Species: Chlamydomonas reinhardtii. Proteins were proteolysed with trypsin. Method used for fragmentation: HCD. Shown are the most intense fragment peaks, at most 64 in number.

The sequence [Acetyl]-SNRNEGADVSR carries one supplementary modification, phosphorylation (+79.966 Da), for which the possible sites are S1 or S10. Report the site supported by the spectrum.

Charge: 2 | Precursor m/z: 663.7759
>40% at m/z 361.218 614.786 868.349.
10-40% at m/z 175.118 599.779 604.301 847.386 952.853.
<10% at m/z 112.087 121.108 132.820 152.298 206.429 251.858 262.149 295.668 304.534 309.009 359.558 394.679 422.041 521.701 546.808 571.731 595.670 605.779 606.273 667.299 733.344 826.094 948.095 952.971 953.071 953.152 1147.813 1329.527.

The site that agrees with y3 at 361.218, y6 at 604.301 and y8 at 847.386 is S1 and not S10. S1 is the site: [Acetyl]-S[Phospho]NRNEGADVSR.

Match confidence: 99%
Peak identities: 175.118 -> y1 +R, 262.149 -> y2 +S, 361.218 -> y3 +V, 604.301 -> y6 +GAD, 733.344 -> y7 +E, 847.386 -> y8 +N, 868.349 -> b8-H3PO4, 614.786 -> prec-H3PO4++, 112.087 -> imm. R-NH3